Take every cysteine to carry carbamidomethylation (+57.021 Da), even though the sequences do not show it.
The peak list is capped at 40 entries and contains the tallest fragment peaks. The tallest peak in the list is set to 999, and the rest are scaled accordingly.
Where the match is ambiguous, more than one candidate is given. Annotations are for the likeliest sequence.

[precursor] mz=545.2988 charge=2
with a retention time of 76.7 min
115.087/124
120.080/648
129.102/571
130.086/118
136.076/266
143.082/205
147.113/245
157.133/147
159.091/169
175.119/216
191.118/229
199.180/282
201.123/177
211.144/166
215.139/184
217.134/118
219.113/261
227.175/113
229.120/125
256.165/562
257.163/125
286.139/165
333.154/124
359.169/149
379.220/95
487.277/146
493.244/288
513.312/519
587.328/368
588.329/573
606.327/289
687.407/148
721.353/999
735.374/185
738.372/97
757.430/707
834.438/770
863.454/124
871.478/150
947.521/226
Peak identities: 147.113 y1 +K, 493.244 y4 +SCV, 606.327 y5 +I, 721.353 y6 +D, 834.438 y7 +L, 947.521 y8 +L, 143.082 b2 +AA, 256.165 b3 +L, 129.102 y1-H2O, 130.086 y1-NH3, 115.087 a2
Call: AALLDISCVK (99%)
Theoretical neutral mass: 1088.5900 Da | Error: -6.4 ppm | Matched intensity: 39% | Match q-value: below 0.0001 | Precursor neutral mass: 1088.583 Da | Residues whose order the peaks leave open: S7-V9
Likely co-fragmented peptide: FANPFPAAVR (2+, m/z 545.29): 175.119 y1, 219.113 b2, 333.154 b3, 513.312 y5, 757.430 y7, 871.478 y8

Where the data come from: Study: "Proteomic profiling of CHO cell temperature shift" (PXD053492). The sample was sourced from Cricetulus griseus. Recorded for this sample: strain: CHO-K1 (monoclonal antibody producing); material: cells; medium: SFM-II; treatment: temperature shift to 31 °C. Digestion: trypsin. Setup: Orbitrap Eclipse, HCD.